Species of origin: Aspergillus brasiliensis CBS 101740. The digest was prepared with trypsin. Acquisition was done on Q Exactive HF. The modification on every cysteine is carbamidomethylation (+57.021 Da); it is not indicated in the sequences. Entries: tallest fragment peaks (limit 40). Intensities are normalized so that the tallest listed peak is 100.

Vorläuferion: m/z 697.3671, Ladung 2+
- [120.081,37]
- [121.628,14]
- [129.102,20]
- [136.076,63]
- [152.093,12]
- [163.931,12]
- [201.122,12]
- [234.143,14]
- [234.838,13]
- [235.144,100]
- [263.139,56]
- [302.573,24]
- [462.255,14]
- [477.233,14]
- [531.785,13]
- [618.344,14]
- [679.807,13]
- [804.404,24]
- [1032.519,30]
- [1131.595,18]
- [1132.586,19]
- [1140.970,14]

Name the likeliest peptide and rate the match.
YVVDIADGVDISK [firm, 99%]

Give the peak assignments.
129.102 y1-H2O, 136.076 immonium Y, 201.122 internal IS, 234.143 y2, 235.144 a2, 263.139 b2, 462.255 y4, 477.233 b4, 618.344 y6, 804.404 y8, 1032.519 y10, 1131.595 y11

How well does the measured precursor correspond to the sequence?
Error in ppm: +4.3 (calculated m/z 697.3641).

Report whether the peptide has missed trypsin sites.
The peptide contains none.

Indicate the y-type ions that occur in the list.
y2, y4, y6, y8, y10 and y11.